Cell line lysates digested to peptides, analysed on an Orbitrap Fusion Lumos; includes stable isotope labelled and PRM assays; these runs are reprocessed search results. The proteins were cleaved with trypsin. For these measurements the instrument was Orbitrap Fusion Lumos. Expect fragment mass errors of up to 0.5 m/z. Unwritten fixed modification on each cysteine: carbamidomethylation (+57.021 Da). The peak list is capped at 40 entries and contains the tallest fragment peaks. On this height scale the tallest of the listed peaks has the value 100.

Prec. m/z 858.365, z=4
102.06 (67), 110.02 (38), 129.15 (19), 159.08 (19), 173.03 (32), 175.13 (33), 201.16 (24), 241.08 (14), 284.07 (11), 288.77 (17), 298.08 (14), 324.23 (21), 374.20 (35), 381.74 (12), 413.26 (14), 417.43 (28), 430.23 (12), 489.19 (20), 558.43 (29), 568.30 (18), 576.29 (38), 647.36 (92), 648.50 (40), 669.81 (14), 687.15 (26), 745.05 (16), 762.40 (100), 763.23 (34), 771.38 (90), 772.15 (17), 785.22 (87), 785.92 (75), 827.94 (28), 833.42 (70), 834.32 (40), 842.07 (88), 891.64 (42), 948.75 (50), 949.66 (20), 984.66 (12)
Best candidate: SRGEQEGDEEEEGHIVDAEAEEGDADASDAKR
Confidence: 0.99
PTMs: none | Formula: C134H208N42O64 | Monoisotopic mass: 3429.4313 Da | Intensity explained: 64% | Cleavages seen: 13 of 31 | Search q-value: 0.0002 | Residues the ladder does not order: S1-E4, Q5-H14, E19-D24, A30-K31
Labelled peaks: 110.02 [immonium H], 175.13 [y_1], 284.07 [b_3-NH3], 288.77 [y_5 2+], 324.23 [y_6 2+], 374.20 [y_3], 381.74 [y_7 2+], 413.26 [b_4-NH3], 417.43 [y_8 2+], 430.23 [b_4], 489.19 [y_4], 576.29 [y_5], 647.36 [y_6], 648.50 [y_6 M+1], 762.40 [y_7], 763.23 [y_7 M+1], 785.22 [b_14 2+], 833.42 [y_8], 834.32 [y_8 M+1], 842.07 [b_15 2+], 891.64 [b_16 2+], 948.75 [b_17 2+], 984.66 [b_18 2+]